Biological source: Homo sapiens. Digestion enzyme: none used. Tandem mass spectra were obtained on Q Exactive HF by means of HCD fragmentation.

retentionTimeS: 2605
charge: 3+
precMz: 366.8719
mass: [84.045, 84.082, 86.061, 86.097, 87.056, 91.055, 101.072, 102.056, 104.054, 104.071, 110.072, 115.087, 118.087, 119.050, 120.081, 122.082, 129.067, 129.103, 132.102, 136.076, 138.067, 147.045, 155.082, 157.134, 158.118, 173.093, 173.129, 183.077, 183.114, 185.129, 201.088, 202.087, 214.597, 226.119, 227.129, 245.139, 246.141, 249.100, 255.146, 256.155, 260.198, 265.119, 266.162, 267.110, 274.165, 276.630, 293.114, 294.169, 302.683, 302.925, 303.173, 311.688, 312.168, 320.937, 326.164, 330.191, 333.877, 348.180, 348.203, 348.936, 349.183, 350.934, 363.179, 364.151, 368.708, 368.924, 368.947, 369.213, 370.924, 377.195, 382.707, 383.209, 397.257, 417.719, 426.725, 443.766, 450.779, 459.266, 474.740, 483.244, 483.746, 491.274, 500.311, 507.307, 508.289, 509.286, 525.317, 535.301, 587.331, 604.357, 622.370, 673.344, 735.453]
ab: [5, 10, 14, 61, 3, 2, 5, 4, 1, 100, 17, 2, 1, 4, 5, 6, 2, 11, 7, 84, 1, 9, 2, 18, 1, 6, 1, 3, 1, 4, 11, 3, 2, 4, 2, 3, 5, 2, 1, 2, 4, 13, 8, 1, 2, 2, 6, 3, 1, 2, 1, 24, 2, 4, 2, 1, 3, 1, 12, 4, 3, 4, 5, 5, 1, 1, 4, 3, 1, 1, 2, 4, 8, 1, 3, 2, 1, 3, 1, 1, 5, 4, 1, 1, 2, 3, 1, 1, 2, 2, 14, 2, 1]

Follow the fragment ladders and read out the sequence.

Neutral mass 1097.594 Da (precursor m/z 366.8719, 3+).

Here is the y series, read from the C-terminus and starting from water plus a proton (19.018):
y1 132.102: +113.084 = L/I
y2 260.198: +128.096 = K
y3 397.257: +137.059 = H
y4 525.317: +128.060 = Q
y5 622.370: +97.053 = P
y6 735.453: +113.083 = L/I
How far from the last y ion to MH+? 363.15 = a stretch that the mass alone does not identify

b series from the N-terminal end, starting value H+ (1.007):
b2 293.114: +292.107 = a gap that could be E + Y
b3 364.151: +71.037 = A

The steps fix [292.107 Da]ALPQHKL, where a mass stands for residues that they leave open. Read L as L or I.

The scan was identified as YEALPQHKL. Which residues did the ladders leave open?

292.107 = YE (calculated 292.106)
The whole peptide comes to 1097.587 Da, against 1097.594 measured.

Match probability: 99%
Peak assignments: 84.045 imm E-H2O | 84.082 imm K-NH3 | 86.097 imm L/I | 101.072 imm Q | 102.056 imm E | 110.072 imm H | 132.102 y1 | 136.076 imm Y | 157.134 internal-AL-CO | 173.093 internal-EA-CO | 183.077 internal-EA-H2O | 185.129 internal-AL | 201.088 internal-EA | 226.119 internal-PQ | 260.198 y2 | 265.119 a2 | 266.162 internal-HK | 293.114 b2 | 303.173 y5-NH3^2+ | 311.688 y5^2+ | 363.179 internal-PQH | 364.151 b3 | 397.257 y3 | 459.266 y8-H2O^2+ | 491.274 internal-PQHK | 507.307 y4-H2O | 508.289 y4-NH3 | 525.317 y4 | 622.370 y5 | 735.453 y6